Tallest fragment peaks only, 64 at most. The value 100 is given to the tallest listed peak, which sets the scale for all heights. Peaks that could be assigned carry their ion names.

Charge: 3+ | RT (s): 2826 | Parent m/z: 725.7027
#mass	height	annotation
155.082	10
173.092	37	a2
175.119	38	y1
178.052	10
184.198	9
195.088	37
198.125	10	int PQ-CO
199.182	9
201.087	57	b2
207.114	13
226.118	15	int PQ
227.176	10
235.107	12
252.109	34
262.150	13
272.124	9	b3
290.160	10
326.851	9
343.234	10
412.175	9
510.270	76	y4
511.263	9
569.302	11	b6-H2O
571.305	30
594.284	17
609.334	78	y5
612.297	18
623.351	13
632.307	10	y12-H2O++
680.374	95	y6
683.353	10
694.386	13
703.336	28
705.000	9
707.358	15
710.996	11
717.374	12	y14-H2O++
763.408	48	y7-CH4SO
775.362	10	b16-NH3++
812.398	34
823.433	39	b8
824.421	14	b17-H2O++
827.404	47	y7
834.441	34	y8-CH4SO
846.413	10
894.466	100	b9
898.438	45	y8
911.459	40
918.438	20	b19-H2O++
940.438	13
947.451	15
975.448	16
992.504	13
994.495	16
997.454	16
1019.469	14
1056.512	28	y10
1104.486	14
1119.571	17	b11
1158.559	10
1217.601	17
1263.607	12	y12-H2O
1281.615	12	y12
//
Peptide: AEATTLHVAPQGTAM[+15.9949]AVSTFR
Certainty: near certain
Runners-up: none close
Molecular formula: C93H151N27O31S
Theoretical neutral mass: 2174.0790 Da
Mass error: +3.3 ppm
Backbone bonds with an ion: 11 of 20
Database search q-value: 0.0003
From protein: Complement component C8 gamma chain (C8G, P07360)
Residues: 70-90

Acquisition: organism=Homo sapiens. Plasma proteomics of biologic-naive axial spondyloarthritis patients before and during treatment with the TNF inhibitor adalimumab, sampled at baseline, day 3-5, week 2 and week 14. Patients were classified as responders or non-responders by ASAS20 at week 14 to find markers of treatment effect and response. Recorded for this sample: material: depleted plasma; treatment: adalimumab; clinical group: axial spondyloarthritis, non-responder. The digesting enzyme was trypsin. Which instrument? Q Exactive HF.